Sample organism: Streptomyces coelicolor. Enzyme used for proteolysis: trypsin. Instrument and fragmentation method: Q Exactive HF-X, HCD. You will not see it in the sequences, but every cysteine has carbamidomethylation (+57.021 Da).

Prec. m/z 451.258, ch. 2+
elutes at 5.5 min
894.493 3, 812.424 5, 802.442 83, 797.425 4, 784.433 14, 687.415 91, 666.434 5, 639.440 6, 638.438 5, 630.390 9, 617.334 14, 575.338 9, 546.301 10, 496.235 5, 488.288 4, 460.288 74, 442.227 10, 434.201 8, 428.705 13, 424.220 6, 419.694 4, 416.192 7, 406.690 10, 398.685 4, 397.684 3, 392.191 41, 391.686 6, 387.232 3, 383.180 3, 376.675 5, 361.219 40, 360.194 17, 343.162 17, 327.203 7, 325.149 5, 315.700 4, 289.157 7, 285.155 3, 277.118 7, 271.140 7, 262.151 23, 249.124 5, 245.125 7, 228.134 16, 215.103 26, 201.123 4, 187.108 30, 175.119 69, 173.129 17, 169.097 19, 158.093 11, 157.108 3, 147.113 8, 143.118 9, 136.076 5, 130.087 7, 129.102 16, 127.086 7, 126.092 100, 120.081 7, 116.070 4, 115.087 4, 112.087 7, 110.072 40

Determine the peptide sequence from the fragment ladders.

Converting the precursor at m/z 451.258 (2+) to neutral mass gives 900.501 Da.

y ions in order from the C-terminus, measured from water plus a proton (19.018):
y1 175.119: +156.101 = R
y2 262.151: +87.032 = S
y3 361.219: +99.068 = V
y4 460.288: +99.069 = V
y? 630.390: +170.102 = possibly A + V, or G + L/I (order not shown)
y? 687.415: +57.025 = G
y? 802.442: +115.027 = D
Remainder from the last y ion to MH+: 99.07 = V

b series (read from the N-terminus; start 1.007, a proton):
b2 215.103: +214.096 = possibly D + V (order not shown)
b4 442.227: +227.124 = possibly A + R, or L/I + N, or Q + V (order not shown)

Result: VDG<gap 170.102>VVSR, incomplete where a mass is shown.

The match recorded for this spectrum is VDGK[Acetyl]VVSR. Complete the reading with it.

170.102: K[Acetyl], 170.106 by calculation
Calculated mass 900.503 Da; observed 900.501 Da.

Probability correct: 99%
Identified fragments: 112.087 [immonium R-NH3]; 126.092 [immonium K(ac)-NH3]; 143.118 [immonium K(ac)]; 157.108 [y1-H2O]; 158.093 [y1-NH3]; 175.119 [y1]; 187.108 [a2]; 215.103 [b2]; 228.134 [int GK[Acetyl]]; 245.125 [y2-NH3]; 262.151 [y2]; 315.700 [y5^2]; 327.203 [int GK[Acetyl]V]; 343.162 [int DGK[Acetyl]]; 361.219 [y3]; 424.220 [b4-H2O]; 442.227 [b4]; 460.288 [y4]; 630.390 [y5]; 687.415 [y6]; 784.433 [y7-H2O]; 802.442 [y7]